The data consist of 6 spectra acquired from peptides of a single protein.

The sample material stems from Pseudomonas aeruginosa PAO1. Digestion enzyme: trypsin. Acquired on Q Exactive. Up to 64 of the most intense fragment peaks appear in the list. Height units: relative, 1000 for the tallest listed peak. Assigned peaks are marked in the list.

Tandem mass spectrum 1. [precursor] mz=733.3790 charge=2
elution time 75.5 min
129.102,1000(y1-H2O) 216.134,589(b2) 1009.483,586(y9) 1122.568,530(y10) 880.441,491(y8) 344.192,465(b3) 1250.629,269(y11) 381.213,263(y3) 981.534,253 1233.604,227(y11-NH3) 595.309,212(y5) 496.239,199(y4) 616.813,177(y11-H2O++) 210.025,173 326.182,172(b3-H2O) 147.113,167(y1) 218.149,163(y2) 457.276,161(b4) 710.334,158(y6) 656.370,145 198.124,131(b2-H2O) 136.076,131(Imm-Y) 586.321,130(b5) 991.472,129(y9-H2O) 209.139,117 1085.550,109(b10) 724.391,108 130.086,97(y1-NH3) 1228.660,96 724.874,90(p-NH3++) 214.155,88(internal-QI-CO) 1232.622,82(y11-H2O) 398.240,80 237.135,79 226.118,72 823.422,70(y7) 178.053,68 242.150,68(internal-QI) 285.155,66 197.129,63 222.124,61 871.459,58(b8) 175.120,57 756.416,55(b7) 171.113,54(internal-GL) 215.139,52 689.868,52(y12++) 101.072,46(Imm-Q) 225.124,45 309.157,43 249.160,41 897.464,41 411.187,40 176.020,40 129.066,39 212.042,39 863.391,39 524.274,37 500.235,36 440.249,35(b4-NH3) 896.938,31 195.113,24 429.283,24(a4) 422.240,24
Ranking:
- SKQIEGLDVDYAK	secure

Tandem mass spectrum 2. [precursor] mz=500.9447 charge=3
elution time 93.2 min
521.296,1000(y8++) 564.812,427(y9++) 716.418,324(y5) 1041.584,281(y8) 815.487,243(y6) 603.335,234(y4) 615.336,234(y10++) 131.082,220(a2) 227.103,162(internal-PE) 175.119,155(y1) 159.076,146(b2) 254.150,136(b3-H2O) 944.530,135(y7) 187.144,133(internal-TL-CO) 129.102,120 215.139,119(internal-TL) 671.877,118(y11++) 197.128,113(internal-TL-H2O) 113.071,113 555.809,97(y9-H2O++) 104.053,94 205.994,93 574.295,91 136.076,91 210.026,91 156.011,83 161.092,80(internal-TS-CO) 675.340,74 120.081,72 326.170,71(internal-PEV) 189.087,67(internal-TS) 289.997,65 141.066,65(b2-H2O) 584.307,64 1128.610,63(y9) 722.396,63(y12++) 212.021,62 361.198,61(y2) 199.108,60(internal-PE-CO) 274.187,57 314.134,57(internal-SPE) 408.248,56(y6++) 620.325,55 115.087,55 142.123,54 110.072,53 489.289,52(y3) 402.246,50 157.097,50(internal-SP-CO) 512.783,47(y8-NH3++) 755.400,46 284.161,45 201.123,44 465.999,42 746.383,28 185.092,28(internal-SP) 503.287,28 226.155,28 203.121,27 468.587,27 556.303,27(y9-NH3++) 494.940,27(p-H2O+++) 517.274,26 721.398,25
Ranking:
- GTLTSPEVLNKWR	secure

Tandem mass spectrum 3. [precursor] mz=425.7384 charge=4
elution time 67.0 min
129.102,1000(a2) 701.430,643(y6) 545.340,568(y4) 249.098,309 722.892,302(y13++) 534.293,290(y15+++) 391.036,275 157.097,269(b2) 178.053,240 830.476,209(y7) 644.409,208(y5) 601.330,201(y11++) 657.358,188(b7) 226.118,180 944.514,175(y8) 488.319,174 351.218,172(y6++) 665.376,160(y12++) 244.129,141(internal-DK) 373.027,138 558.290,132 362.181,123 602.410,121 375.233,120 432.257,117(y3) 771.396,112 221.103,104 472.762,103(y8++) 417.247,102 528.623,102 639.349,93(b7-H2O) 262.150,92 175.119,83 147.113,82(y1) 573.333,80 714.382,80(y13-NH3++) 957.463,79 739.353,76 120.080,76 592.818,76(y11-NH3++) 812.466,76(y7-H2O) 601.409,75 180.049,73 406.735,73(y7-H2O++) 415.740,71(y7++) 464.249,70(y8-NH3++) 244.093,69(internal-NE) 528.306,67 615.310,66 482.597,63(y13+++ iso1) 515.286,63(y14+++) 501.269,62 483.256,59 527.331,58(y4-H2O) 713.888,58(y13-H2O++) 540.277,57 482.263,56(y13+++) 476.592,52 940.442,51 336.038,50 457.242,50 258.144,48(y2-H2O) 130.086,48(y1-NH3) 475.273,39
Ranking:
- VGVDKGTVNEGVLREK	secure

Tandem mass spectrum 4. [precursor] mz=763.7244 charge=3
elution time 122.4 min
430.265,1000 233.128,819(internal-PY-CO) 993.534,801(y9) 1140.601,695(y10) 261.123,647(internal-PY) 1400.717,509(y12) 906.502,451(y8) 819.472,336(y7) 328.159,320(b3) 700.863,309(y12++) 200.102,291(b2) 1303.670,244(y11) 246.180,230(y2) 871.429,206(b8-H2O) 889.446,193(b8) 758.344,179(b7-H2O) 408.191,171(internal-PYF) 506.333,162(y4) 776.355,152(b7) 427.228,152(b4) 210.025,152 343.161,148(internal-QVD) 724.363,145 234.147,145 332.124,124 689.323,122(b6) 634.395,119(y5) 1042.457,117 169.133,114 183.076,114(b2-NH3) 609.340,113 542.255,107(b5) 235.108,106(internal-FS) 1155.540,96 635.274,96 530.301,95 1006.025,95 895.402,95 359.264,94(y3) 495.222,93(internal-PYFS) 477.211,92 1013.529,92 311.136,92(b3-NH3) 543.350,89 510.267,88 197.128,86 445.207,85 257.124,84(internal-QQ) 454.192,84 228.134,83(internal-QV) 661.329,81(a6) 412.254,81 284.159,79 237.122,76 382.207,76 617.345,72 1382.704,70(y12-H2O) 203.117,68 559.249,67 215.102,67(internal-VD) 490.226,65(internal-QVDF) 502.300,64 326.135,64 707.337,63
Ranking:
- AQQVDFSIPYFSSGQQFIVK	secure

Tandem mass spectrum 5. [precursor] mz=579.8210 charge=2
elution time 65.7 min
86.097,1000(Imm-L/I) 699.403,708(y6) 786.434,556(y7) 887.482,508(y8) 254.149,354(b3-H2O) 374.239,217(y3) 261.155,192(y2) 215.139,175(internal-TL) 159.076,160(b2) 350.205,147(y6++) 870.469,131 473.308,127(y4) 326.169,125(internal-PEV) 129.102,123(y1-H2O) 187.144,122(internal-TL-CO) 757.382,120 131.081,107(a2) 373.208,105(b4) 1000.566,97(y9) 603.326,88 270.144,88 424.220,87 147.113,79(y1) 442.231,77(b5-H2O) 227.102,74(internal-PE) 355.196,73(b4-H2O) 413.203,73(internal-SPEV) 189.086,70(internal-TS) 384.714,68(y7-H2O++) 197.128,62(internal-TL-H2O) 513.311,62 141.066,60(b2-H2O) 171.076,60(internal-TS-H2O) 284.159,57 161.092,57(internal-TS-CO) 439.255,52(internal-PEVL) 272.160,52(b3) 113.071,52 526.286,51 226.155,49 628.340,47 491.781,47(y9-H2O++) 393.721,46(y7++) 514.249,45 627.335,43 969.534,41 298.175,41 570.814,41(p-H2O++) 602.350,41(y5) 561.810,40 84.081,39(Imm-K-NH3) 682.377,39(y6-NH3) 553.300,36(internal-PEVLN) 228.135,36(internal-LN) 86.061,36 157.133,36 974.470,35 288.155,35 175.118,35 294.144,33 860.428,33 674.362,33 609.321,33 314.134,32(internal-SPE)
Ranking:
- GTLTSPEVLNK	secure

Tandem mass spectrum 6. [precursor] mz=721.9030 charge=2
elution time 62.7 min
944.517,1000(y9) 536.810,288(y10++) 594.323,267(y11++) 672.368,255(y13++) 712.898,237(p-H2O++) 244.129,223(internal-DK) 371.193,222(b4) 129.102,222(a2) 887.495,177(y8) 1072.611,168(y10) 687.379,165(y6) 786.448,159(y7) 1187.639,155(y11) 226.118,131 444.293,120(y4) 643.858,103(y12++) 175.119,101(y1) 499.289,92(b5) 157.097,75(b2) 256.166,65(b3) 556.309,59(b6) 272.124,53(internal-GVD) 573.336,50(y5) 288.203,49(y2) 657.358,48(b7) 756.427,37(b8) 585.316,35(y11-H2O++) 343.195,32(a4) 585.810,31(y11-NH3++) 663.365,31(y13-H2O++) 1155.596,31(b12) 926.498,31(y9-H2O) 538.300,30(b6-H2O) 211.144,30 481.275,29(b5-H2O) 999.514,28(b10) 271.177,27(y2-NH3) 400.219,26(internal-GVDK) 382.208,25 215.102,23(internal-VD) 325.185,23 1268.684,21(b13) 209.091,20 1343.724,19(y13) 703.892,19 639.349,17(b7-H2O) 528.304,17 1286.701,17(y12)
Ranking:
- VGVDKGTVNEGVLR	secure

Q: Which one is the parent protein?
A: Probable binding protein component of ABC transporter (PA2204, Q9I1R3).

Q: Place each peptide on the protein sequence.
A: SKQIEGLDVDYAK (51-63), AQQVDFSIPYFSSGQQFIVK (106-125), GTLTSPEVLNK (127-137), GTLTSPEVLNKWR (127-139), VGVDKGTVNEGVLR (140-153), VGVDKGTVNEGVLREK (140-155).

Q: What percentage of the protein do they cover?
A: The sequence coverage is 62 of 268 residues, equal to 23%.